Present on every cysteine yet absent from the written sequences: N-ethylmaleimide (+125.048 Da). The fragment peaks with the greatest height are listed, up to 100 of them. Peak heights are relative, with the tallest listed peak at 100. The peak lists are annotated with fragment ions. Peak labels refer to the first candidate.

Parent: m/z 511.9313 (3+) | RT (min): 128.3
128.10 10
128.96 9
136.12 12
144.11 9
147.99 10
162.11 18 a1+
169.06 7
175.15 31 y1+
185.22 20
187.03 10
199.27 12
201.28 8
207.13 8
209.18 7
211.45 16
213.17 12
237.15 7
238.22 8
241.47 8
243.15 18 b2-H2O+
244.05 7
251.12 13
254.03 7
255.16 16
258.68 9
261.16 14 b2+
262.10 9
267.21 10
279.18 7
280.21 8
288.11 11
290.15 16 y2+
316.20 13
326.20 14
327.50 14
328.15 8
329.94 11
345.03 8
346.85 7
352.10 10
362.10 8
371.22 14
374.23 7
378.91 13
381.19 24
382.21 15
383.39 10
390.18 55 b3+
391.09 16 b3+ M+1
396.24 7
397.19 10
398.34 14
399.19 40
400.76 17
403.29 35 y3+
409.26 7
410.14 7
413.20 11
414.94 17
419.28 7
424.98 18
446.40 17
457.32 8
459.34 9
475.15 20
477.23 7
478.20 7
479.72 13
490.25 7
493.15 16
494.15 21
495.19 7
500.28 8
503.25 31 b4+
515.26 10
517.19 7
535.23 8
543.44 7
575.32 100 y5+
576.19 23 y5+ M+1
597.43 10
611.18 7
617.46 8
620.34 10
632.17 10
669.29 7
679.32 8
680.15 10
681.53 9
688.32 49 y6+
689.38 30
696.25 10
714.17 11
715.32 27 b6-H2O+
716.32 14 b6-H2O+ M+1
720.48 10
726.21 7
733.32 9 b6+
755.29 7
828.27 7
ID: [Acetyl]-FAELETILGDIDR (moderate)
Precursor neutral mass: 1532.772 Da

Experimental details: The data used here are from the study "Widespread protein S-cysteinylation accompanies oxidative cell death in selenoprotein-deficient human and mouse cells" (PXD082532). Organisms in this study: Homo sapiens and Mus musculus. Proteins were subjected to digestion with trypsin. Setup: Orbitrap Fusion Lumos, HCD. Fragment masses are of low resolution, good to about 0.5 m/z.